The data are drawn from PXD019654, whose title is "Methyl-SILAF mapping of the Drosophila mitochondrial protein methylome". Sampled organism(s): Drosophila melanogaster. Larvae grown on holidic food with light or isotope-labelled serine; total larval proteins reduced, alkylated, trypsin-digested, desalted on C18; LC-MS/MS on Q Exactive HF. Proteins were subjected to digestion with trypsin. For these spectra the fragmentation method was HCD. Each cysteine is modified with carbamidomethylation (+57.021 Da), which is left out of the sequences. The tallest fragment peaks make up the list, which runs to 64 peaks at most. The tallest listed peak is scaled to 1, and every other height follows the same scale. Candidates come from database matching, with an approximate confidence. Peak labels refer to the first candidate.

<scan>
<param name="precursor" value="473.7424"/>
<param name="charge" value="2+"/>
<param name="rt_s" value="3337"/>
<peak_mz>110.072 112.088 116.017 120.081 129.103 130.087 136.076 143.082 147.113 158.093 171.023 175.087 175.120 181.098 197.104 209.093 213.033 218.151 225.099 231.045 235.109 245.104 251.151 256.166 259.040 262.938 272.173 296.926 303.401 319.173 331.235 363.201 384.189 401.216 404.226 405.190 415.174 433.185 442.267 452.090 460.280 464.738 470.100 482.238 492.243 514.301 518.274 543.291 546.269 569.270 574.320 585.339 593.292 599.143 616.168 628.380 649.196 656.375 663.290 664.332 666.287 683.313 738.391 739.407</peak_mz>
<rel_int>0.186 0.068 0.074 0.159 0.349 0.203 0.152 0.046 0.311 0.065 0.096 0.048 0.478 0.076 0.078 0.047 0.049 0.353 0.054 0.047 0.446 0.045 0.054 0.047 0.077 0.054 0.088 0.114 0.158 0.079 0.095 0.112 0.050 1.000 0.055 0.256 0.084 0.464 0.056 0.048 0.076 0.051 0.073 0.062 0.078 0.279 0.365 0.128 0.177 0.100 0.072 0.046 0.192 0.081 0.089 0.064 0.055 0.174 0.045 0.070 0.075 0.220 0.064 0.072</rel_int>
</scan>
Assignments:
175.120  y1 +R
401.216  y3 +PE
514.301  y4 +I
738.391  y6 +SH
209.093  b2 +(pyro)-QP
433.185  b4 +SH
546.269  b5 +I
158.093  y1-NH3
384.189  y3-NH3
415.174  b4-H2O
181.098  a2
405.190  a4
518.274  a5
464.738  precursor-H2O++
110.072  imm. H
112.088  imm. R-NH3
Peptide candidates:
- (pyro)-QPSHIPER [high]
Modifications: cyclisation to pyroglutamate on the N-terminus
Chemical formula: C41H63N13O13
Precursor error: +3.6 ppm
Protein match: GH17623p (CG3364, Q7K332)
Position in protein: 56-63
Taxon: Drosophila melanogaster
Neutral mass: 945.470 Da
Order taken from the database: Q1-P2, S3-H4, P6-E7
Probably co-isolated: LRSEGLTATETSR, 3+, precursor 474.25. Ions: y3 363.201, y4 492.243, b5 543.291, y5 593.292, b6 656.375, y6 664.332